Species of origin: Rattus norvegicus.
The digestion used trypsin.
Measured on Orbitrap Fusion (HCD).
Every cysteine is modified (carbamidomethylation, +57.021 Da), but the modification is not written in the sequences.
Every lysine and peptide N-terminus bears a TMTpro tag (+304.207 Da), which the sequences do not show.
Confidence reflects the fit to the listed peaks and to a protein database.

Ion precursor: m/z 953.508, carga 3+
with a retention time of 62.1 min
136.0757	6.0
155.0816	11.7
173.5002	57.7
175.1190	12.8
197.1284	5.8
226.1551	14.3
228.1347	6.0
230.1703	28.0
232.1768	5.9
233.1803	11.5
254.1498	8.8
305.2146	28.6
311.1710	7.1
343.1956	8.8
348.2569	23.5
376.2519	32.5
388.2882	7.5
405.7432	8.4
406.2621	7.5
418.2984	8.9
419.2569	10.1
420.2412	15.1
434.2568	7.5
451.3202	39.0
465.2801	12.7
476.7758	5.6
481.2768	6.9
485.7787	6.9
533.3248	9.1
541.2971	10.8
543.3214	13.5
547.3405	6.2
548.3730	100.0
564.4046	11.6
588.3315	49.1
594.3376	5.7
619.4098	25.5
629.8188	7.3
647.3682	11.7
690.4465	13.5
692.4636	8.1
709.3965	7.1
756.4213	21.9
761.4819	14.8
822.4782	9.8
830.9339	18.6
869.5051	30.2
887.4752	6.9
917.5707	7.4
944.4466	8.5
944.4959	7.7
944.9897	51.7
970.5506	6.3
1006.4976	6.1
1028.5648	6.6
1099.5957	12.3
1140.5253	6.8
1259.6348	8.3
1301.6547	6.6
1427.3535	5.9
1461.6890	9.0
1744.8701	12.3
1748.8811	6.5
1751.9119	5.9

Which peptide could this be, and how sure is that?
APDPAITESDCPGVGVAGVAAAPK, probability 99%

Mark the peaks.
155.0816 int. PG | 228.1347 int. GVA | 254.1498 int. PGV | 305.2146 tag ion | 311.1710 int. PGVG | 348.2569 a(1) | 376.2519 b(1) | 451.3202 y(1) | 481.2768 int. PGVGVA | 548.3730 y(2) | 588.3315 b(3) | 619.4098 y(3) | 690.4465 y(4) | 756.4213 b(5) | 761.4819 y(5) | 869.5051 b(6) | 917.5707 y(7) | 944.9897 y(17)++ | 970.5506 b(7) | 1099.5957 b(8) | 1301.6547 b(10) | 1461.6890 b(11)